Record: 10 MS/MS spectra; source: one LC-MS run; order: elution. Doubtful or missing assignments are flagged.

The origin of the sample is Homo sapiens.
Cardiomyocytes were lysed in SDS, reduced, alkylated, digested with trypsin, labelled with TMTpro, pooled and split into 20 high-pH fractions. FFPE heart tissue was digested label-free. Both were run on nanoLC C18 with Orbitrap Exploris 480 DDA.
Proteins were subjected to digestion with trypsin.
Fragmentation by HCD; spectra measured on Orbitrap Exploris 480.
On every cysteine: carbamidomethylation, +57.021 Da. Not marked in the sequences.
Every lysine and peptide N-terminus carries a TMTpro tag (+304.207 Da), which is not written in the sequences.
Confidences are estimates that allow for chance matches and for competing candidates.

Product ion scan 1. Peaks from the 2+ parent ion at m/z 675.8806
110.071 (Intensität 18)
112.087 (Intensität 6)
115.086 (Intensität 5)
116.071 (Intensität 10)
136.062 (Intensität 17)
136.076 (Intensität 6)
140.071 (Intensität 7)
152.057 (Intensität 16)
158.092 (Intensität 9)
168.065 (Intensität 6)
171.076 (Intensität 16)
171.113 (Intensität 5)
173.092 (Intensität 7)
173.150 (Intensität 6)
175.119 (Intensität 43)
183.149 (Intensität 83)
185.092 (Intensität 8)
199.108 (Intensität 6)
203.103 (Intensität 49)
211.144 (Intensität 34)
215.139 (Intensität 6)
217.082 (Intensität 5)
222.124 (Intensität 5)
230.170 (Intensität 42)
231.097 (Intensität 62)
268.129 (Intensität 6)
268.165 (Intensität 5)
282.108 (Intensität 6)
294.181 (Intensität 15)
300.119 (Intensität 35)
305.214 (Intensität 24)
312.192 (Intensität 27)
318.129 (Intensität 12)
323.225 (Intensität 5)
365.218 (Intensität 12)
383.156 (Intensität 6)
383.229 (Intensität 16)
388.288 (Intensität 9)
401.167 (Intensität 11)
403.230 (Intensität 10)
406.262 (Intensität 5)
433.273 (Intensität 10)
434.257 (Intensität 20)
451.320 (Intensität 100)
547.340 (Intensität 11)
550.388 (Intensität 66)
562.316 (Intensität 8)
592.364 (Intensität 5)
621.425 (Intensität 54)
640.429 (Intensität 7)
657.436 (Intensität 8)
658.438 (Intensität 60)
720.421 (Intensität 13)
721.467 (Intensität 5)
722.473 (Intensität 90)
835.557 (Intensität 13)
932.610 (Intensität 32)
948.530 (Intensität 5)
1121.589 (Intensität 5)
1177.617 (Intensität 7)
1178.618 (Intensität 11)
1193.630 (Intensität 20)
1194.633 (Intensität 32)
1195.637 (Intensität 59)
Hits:
1) SSLQVEVER	0.50
Peak labels: y1 175.12 | y3 403.23 | b3 592.36 | b4 720.42 | b6 948.53 | y1-NH3 158.09 | immonium R-NH3 112.09 | tag ion 305.21

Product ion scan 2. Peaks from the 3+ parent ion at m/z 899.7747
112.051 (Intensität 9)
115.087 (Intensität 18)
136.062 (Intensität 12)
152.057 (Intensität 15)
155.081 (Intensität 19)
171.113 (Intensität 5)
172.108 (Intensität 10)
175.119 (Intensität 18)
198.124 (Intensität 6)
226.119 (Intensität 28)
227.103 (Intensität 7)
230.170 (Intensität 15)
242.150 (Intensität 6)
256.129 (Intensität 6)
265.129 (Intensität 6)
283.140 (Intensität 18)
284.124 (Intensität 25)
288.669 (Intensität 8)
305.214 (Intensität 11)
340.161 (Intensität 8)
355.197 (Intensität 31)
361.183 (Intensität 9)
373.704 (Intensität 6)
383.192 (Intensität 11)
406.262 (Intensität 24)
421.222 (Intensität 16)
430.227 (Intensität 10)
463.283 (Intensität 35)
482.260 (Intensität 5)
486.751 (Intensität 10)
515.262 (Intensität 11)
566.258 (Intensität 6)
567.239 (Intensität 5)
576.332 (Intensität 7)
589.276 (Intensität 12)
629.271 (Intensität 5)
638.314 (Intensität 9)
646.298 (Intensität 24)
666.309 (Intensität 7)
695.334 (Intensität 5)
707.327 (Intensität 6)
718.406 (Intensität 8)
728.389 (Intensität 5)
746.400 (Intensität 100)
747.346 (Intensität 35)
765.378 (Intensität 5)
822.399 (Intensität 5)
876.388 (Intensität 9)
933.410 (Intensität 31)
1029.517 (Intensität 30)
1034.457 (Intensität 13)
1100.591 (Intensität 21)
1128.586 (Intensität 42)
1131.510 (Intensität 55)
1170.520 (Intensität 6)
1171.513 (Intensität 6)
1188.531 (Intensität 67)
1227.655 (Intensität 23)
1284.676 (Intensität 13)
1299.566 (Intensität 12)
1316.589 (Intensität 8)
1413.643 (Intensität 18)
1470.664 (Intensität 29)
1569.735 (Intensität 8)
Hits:
1) TGP(ox)P(ox)GP(ox)P(ox)GVVGPQGPTGETGPMGER	0.75
Peak labels: y1 175.12 | y3 361.18 | y5 589.28 | y6 646.30 | y7 747.35 | y8 876.39 | y9 933.41 | y10 1034.46 | y11 1131.51 | y11++ 566.26 | y12 1188.53 | y13 1316.59 | y14 1413.64 | y14++ 707.33 | y15 1470.66 | y16 1569.74 | b1 406.26 | b2 463.28 | b3 576.33 | b5 746.40 | b8 1029.52 | b9 1128.59 | b10 1227.66 | b11 1284.68 | y6-NH3 629.27 | y12-H2O 1170.52 | y12-NH3 1171.51 | y13-NH3 1299.57 | b5-H2O 728.39 | a5 718.41 | a9 1100.59 | internal GP 155.08 | internal PQ-CO 198.12 | internal PQ 226.12 | internal P(ox)P(ox) 227.10 | internal GPT 256.13 | internal GPQ 283.14 | internal GP(ox)P(ox) 284.12 | internal GPQG 340.16 | internal P(ox)P(ox)GV 383.19 | internal P(ox)P(ox)GVV 482.26 | internal P(ox)P(ox)GP(ox)P(ox)G 567.24 | tag ion 305.21

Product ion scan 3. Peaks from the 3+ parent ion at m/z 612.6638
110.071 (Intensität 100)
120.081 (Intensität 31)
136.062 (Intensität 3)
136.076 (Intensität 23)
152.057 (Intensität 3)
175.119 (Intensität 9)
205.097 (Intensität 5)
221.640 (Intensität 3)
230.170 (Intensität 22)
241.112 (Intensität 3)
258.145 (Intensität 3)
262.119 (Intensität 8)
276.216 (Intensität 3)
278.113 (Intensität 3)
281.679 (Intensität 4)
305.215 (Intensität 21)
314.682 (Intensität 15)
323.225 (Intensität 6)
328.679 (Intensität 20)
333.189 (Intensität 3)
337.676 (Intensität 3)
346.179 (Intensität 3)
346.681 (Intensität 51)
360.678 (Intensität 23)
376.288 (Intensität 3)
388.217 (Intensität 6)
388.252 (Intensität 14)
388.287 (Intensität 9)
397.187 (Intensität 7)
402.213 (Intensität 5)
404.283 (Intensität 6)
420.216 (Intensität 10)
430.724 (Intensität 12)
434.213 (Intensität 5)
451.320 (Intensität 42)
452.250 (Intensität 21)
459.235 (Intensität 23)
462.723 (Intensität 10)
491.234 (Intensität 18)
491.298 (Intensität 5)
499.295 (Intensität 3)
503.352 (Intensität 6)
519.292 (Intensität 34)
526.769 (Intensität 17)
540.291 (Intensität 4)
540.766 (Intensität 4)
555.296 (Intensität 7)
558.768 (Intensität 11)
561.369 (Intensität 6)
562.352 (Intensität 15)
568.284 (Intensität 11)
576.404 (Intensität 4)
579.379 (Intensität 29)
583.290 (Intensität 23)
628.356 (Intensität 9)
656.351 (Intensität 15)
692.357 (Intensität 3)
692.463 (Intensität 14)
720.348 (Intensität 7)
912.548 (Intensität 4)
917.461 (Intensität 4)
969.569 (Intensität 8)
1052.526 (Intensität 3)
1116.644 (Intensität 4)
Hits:
1) M(ox)MHFGGYIQK	0.98
Mods: oxidation on M1; Calculated monoisotopic mass: 1834.9719 Da; Error: -1.3 ppm; Peptide ends: one end was not made by the enzyme
Peak labels: y1 451.32 | y2 579.38 | y3 692.46 | y5 912.55 | y6 969.57 | y7 1116.64 | b1 452.25 | b2 583.29 | b3 720.35 | b3++ 360.68 | b4++ 434.21 | b5++ 462.72 | b6++ 491.23 | y2-H2O 561.37 | y2-NH3 562.35 | y2-NH3++ 281.68 | b2-CH4SO 519.29 | b3-CH4SO 656.35 | b6-CH4SO 917.46 | a2 555.30 | a3 692.36 | internal FG 205.10 | internal FGG 262.12 | internal GGY 278.11 | immonium H 110.07 | immonium F 120.08 | immonium Y 136.08 | tag ion 305.22

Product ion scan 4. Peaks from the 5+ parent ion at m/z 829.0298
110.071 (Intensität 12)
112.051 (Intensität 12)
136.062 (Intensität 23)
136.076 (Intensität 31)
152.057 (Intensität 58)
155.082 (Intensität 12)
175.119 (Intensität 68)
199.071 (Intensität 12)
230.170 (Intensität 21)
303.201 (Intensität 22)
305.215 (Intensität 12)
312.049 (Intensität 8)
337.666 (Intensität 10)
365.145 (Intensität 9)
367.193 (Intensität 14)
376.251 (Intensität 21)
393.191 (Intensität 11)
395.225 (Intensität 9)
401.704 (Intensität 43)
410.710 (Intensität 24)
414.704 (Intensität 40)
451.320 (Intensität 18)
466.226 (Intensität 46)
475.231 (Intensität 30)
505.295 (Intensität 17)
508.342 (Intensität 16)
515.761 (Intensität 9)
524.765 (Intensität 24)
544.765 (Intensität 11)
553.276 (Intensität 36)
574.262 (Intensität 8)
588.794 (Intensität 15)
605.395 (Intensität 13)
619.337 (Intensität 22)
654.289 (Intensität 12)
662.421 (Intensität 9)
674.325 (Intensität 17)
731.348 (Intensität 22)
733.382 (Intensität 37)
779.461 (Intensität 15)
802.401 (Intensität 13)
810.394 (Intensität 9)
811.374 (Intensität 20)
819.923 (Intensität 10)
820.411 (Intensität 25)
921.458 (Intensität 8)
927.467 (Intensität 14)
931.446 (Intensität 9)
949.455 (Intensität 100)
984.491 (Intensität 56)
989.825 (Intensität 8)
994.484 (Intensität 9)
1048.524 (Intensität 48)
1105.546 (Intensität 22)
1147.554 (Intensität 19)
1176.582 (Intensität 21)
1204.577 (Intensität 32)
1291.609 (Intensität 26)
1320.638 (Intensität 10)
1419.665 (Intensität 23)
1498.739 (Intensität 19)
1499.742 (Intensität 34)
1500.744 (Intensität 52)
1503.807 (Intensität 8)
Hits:
1) AEAAAAAMATPARPGEAEDAAERPLQDEPAAAAGPGK as its M+3 isotope	0.60
Peak labels: y1 451.32 | y2 508.34 | y3 605.40 | y3++ 303.20 | y4 662.42 | b1 376.25 | b2 505.30 | b21-H2O++ 1105.55 | tag ion 305.22

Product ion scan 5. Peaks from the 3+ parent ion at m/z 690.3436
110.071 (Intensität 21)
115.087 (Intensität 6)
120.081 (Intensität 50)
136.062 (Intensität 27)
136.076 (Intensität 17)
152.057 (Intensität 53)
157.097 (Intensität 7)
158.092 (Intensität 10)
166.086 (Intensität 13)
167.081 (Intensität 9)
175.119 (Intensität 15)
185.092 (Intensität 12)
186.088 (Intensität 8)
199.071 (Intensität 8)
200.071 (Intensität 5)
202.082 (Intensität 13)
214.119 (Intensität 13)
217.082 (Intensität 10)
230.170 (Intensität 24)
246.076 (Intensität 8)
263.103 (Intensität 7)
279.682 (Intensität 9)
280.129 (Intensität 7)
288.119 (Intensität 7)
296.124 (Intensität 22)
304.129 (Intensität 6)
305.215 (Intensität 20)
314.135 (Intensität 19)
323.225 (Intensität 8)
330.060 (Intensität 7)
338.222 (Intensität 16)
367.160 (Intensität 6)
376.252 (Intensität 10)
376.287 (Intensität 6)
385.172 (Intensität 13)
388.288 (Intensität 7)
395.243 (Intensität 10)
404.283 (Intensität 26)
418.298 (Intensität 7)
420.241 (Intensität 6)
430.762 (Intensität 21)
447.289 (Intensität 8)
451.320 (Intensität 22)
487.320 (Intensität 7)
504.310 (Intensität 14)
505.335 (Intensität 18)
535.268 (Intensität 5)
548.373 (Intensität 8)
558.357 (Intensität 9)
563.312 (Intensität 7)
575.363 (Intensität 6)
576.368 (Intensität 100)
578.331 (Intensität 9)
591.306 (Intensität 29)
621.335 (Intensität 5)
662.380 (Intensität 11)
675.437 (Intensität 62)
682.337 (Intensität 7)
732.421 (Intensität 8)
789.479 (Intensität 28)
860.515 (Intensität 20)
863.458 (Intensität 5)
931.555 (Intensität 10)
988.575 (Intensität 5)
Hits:
1) VTAVNAAGNSEPSEASNF	0.99
Mods: only the fixed ones; Calculated monoisotopic mass: 2068.0034 Da; Error: +2.7 ppm; Peptide ends: one end was not made by the enzyme
Peak labels: y1 166.09 | y2 280.13 | y3 367.16 | b1 404.28 | b2 505.34 | b3 576.37 | b4 675.44 | b5 789.48 | b6 860.52 | b7 931.56 | b8 988.58 | y2-NH3 263.10 | b2-H2O 487.32 | b3-H2O 558.36 | a1 376.29 | a3 548.37 | internal SEA 288.12 | internal SEP-H2O 296.12 | internal SEP 314.14 | internal PSEA 385.17 | immonium F 120.08 | tag ion 305.22

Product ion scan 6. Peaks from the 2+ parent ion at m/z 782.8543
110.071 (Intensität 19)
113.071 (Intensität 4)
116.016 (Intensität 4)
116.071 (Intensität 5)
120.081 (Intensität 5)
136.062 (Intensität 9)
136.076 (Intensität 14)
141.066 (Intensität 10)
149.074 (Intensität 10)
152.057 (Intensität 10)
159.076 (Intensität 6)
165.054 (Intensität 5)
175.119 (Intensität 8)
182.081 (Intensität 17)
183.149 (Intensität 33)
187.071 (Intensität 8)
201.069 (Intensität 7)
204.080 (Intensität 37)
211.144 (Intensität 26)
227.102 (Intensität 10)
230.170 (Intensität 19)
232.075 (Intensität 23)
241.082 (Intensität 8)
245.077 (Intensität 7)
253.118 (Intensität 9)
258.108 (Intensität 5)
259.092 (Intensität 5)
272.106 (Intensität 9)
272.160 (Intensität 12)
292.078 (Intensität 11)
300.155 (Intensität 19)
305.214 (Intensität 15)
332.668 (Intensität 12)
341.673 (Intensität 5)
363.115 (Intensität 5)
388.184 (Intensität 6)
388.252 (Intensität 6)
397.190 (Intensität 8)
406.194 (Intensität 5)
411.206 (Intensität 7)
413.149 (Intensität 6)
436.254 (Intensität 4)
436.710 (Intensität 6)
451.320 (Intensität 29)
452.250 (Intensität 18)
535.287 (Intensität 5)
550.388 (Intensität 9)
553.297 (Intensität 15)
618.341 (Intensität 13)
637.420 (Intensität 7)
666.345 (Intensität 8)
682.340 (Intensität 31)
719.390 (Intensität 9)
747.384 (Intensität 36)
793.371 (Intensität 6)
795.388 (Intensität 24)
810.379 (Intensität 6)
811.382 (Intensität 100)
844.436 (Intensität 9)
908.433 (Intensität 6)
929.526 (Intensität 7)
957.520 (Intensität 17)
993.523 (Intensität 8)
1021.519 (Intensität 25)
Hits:
1) M(ox)TEEPLMCAY	0.99
Mods: oxidation on M1; Calculated monoisotopic mass: 1563.6944 Da; Error: -0.2 ppm; Peptide ends: one end was not made by the enzyme
Peak labels: y1 182.08 | y2 253.12 | y3 413.15 | b1 452.25 | b2 553.30 | b3 682.34 | b4 811.38 | b5 908.43 | b6 1021.52 | b2-H2O 535.29 | b3-CH4SO 618.34 | b4-CH4SO 747.38 | b4-H2O 793.37 | b5-CH4SO 844.44 | b6-CH4SO 957.52 | a6 993.52 | internal MCA 363.12 | immonium Y 136.08 | tag ion 305.21

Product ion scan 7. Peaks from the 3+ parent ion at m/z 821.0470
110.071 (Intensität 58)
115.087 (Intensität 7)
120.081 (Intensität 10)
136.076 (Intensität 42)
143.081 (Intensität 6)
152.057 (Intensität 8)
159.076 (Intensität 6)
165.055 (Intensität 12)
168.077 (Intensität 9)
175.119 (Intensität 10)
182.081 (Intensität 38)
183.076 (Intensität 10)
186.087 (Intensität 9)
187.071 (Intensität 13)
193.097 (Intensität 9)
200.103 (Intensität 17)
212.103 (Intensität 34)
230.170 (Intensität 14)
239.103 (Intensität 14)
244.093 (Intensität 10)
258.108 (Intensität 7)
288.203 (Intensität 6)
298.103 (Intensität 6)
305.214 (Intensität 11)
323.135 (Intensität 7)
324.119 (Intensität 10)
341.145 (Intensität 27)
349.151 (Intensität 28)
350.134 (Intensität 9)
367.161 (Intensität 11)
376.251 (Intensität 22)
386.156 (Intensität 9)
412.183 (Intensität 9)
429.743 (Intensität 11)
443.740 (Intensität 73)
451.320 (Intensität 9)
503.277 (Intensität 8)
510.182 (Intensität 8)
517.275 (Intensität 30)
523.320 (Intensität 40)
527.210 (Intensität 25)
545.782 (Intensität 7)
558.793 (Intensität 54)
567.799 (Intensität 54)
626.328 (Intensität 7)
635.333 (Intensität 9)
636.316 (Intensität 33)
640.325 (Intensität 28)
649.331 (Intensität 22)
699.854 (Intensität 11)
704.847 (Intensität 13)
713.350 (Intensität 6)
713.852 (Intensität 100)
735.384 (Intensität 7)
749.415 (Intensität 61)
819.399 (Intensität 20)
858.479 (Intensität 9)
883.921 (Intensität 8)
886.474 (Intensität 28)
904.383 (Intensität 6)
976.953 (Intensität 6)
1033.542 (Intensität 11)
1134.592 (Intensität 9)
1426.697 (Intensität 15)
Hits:
1) AFPEHFTYEPNEADAAQGY	0.99
Mods: only the fixed ones; Calculated monoisotopic mass: 2460.1195 Da; Error: -0.1 ppm; Peptide ends: one end was not made by the enzyme
Peak labels: y1 182.08 | y2 239.10 | y3 367.16 | b1 376.25 | b2 523.32 | b4 749.42 | b5 886.47 | b5++ 443.74 | b6 1033.54 | b6++ 517.28 | b7 1134.59 | b7++ 567.80 | b8++ 649.33 | b9 1426.70 | b9++ 713.85 | b11++ 819.40 | b12++ 883.92 | b14++ 976.95 | y3-H2O 349.15 | y3-NH3 350.13 | b7-H2O++ 558.79 | b8-H2O++ 640.33 | b9-H2O++ 704.85 | a5 858.48 | internal AA-CO 115.09 | internal AA 143.08 | internal AD-CO 159.08 | internal QG 186.09 | internal AD 187.07 | internal AQ 200.10 | internal PN 212.10 | internal NE 244.09 | internal ADA 258.11 | internal EPN-H2O 323.14 | internal EPN 341.15 | internal PNEA 412.18 | internal PNEAD 527.21 | immonium H 110.07 | immonium F 120.08 | immonium Y 136.08 | tag ion 305.21

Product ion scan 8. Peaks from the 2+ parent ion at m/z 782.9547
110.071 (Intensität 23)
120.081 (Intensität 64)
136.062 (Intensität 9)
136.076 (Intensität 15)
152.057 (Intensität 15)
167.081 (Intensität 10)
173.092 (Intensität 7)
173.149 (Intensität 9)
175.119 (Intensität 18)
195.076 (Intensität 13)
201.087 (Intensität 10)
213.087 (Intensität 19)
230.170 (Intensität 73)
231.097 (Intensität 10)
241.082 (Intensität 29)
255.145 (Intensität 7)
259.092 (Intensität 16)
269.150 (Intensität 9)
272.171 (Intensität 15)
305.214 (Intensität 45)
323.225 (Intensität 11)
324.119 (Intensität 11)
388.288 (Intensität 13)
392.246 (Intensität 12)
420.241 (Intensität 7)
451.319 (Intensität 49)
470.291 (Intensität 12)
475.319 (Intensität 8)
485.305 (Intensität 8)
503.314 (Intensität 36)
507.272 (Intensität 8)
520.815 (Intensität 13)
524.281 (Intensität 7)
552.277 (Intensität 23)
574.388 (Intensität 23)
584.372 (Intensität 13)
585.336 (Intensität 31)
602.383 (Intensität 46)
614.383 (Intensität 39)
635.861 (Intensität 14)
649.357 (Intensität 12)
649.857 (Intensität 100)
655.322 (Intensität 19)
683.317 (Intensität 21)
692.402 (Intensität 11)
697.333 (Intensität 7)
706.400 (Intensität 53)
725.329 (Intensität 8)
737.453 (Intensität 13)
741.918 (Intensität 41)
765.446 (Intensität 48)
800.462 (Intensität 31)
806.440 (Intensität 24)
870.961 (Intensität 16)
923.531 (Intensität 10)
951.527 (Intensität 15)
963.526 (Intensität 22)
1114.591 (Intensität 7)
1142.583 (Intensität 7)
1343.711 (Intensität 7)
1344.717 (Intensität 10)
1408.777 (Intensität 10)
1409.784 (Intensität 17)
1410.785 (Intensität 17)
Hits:
1) PTVYWYK	0.98
Mods: only the fixed ones; Calculated monoisotopic mass: 1563.8946 Da; Error: +0.1 ppm
Peak labels: y1 451.32 | y2 614.38 | y3 800.46 | y4 963.53 | b2 503.31 | b3 602.38 | b4 765.45 | b5 951.53 | b6 1114.59 | b2-H2O 485.31 | b3-H2O 584.37 | a2 475.32 | a3 574.39 | a4 737.45 | a5 923.53 | immonium Y 136.08 | tag ion 305.21

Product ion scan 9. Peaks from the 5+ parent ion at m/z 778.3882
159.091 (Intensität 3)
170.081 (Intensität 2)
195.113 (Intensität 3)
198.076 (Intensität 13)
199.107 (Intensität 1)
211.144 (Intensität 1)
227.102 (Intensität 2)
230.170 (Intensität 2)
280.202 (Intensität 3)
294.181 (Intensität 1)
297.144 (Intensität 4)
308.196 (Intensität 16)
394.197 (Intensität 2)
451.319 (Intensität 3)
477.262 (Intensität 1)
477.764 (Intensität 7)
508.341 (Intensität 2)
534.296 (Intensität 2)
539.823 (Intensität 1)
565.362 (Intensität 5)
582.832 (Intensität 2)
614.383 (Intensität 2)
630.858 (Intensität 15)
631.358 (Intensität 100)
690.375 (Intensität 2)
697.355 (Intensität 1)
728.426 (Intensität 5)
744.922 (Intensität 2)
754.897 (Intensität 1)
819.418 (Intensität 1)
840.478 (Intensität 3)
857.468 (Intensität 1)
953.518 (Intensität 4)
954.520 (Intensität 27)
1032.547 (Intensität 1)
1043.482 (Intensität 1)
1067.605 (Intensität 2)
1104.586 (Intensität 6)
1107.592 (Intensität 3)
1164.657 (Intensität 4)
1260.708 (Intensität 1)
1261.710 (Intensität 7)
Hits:
1) FLYEPLPVESHLDHCMHDHFN(deam)AEIVTK	0.55
2) FLYEPLPVESHLDHCMHDHFNAEIVTK as its M+1 isotope	0.35
Peak labels for the first candidate: y1 451.32 | b2 565.36 | b3 728.43 | b4 857.47 | b5 954.52 | b6 1067.61 | b7 1164.66

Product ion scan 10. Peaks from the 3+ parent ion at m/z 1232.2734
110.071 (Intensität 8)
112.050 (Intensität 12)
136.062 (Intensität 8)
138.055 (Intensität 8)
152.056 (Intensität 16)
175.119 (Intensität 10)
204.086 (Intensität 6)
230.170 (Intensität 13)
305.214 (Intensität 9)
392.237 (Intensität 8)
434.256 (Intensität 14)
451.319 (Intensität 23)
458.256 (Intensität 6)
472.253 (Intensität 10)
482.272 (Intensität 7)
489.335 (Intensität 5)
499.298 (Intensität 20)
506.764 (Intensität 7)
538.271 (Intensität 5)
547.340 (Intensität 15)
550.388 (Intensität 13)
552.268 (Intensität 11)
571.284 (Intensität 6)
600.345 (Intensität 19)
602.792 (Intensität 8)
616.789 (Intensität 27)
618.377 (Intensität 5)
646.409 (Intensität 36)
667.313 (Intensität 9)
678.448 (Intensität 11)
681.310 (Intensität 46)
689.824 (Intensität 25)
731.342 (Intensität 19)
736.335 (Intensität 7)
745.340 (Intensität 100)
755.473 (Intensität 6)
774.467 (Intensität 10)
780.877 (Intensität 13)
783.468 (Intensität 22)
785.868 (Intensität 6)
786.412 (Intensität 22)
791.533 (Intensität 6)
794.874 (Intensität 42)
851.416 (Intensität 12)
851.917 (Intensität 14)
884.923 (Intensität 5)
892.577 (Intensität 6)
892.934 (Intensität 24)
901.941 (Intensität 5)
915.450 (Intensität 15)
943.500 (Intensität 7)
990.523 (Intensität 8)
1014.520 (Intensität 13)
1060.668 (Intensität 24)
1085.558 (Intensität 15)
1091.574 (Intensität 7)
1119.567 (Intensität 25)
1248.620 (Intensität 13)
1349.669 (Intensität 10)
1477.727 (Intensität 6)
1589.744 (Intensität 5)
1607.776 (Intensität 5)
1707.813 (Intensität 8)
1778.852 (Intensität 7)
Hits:
1) EIVHCCEEQVLTLATEQTYAVEGETPINR as its M+1 isotope	0.99
Mods: only the fixed ones; Calculated monoisotopic mass: 3692.7987 Da
Peak labels: y1 175.12 | y4 499.30 | y5 600.35 | y7 786.41 | y8 915.45 | y9 1014.52 | y10 1085.56 | y11 1248.62 | y12 1349.67 | y13 1477.73 | y15 1707.81 | y16 1778.85 | b1 434.26 | b2 547.34 | b3 646.41 | b4 783.47 | b4++ 392.24 | b5 943.50 | b5++ 472.25 | b6++ 552.27 | b7++ 616.79 | b8++ 681.31 | b9++ 745.34 | b10++ 794.87 | b11++ 851.42 | b12++ 901.94 | y4-NH3 482.27 | y14-NH3 1589.74 | b9-H2O++ 736.34 | b10-H2O++ 785.87 | b12-H2O++ 892.93 | a4 755.47 | immonium H 110.07 | tag ion 305.21 | b11++ M+1 851.92